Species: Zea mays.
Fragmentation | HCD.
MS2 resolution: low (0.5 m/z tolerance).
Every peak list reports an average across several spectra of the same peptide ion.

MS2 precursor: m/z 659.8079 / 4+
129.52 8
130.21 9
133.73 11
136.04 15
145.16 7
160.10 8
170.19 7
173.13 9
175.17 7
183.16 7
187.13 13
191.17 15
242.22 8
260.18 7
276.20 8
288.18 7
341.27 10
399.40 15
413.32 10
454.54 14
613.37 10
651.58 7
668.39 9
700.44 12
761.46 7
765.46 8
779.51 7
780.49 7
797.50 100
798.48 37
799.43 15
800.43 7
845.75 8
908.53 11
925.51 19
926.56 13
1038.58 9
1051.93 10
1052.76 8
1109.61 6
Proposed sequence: ATWMADGTHWPGTWIQPSAEHTR
P(correct): 90%
Modifications: none
Molecular formula: C118H166N34O34S
Matched intensity: 58%
Cleavages seen: 9 of 22
Order not fixed by the main ion series: A1-T2, W3-W14, A19-E20
Fragment ions:
a2 145.16
b2 173.13
y1 175.17
y2 276.20
b3-H2O 341.27
y7++ 399.40
y3 413.32
y5 613.37
y6 700.44
y7-H2O 779.51
y7-NH3 780.49
y7 797.50
y7 M+1 798.48
y8-NH3 908.53
y8 925.51
y8 M+1 926.56
y9 1038.58